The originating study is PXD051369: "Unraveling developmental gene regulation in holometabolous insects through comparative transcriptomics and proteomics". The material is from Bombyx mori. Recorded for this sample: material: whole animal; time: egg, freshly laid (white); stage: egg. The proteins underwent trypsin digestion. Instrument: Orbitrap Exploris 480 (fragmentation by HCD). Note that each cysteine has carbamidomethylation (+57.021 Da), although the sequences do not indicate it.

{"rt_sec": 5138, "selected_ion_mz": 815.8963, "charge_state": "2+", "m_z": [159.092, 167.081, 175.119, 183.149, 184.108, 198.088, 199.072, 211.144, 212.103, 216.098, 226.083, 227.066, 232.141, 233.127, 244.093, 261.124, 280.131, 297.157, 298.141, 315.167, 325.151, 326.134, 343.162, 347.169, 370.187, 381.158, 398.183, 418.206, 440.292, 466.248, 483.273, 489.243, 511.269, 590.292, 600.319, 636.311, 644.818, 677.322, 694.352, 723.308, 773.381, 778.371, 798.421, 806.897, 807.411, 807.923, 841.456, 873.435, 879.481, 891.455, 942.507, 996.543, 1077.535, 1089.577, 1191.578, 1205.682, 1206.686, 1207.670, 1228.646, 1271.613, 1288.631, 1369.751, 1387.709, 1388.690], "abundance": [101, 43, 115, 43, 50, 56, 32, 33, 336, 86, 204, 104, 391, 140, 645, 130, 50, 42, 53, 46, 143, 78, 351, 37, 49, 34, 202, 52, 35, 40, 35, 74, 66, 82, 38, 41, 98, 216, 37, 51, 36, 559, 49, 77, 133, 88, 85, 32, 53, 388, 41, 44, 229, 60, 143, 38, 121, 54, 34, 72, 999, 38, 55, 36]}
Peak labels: 175.119 -> y1 +R, 232.141 -> y2 +G, 347.169 -> y3 +D, 418.206 -> y4 +A, 489.243 -> y5 +A, 590.292 -> y6 +T, 677.322 -> y7 +S, 778.371 -> y8 +T, 891.455 -> y9 +L, 1077.535 -> y10 +W, 1191.578 -> y11 +N, 1288.631 -> y12 +P, 644.818 -> y12(2+), 1387.709 -> y13 +V, 694.352 -> y13(2+), 244.093 -> b2 +QD, 343.162 -> b3 +V, 1271.613 -> y12-NH3, 636.311 -> y12-NH3(2+), 226.083 -> b2-H2O, 227.066 -> b2-NH3, 325.151 -> b3-H2O, 326.134 -> b3-NH3, 723.308 -> b6-NH3, 216.098 -> a2, 315.167 -> a3, 806.897 -> precursor-H2O(2+), 184.108 -> PN-CO internal, 212.103 -> PN internal, 398.183 -> PNW internal, 511.269 -> PNWL internal, 159.092 -> immonium W
Best match: QDVPNWLTSTAADGR
Match probability: 0.99
Not ruled out: -
Modifications: none
Precursor mass error: +2.1 ppm
Backbone bonds with an ion: 13 of 14
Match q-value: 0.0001
Residues whose order the peaks leave open: Q1-D2